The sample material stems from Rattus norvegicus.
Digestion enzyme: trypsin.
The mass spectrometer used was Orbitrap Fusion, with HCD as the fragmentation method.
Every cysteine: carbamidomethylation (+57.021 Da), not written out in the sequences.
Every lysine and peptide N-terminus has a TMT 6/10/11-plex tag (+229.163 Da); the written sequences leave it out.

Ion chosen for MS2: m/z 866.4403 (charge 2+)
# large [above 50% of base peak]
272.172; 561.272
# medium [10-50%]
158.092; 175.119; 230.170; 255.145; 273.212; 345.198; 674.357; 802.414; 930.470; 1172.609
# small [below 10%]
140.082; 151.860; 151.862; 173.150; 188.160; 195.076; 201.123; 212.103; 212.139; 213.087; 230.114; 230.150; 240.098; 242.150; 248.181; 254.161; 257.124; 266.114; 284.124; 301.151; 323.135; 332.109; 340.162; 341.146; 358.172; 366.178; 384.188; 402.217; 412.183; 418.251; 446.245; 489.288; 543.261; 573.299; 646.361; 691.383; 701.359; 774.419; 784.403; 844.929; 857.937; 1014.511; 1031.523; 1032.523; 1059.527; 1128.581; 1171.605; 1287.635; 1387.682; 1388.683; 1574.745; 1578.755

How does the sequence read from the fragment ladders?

In neutral form, the 2+ precursor at m/z 866.4403 has a mass of 1730.866 Da.

y ions: C-terminus first, starting mass water plus a proton (19.018):
y1 175.119: +156.101 = R
y2 272.172: +97.053 = P
y? 573.299: +301.127 = unidentified residues
y? 701.359: +128.060 = Q
y? 1171.605: +470.246 = unidentified residues
y? 1387.682: +216.077 = a gap (could be D + T, or E + S, in either order)
Remainder from the last y ion to MH+: 344.19 = D with the terminal +229.16

The b-ion series, read from the N-terminus, with a start of 1.007 (one proton):
b1 345.198: +344.191 = D with the terminal +229.16
b2 446.245: +101.047 = T
b3 561.272: +115.027 = D
b4 674.357: +113.085 = L/I
b5 802.414: +128.057 = Q
b6 930.470: +128.056 = Q
b7 1031.523: +101.053 = T

Combined: DTDLQQTQ(301.127 Da)PR. These steps give only the mass of each gap. Each L may be isoleucine.

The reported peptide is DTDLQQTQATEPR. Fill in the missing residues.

301.127: ATE, 301.127 by calculation
The peptide's calculated mass is 1730.864 Da.

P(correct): 0.99
Annotated peaks: 158.092 (y1-NH3); 175.119 (y1); 212.103 (int. QT-H2O); 230.114 (int. QT); 230.170 (intact tag); 242.150 (int. LQ); 254.161 (y2-H2O); 255.145 (y2-NH3); 257.124 (int. QQ); 272.172 (y2); 301.151 (int. TQA); 340.162 (int. QQT-H2O); 345.198 (b1); 358.172 (int. QQT); 384.188 (y3-NH3); 418.251 (a2); 446.245 (b2); 543.261 (b3-H2O); 561.272 (b3); 573.299 (y5); 646.361 (a4); 674.357 (b4); 701.359 (y6); 774.419 (a5); 784.403 (b5-H2O); 802.414 (b5); 930.470 (b6); 1031.523 (b7); 1171.605 (y10); 1387.682 (y12)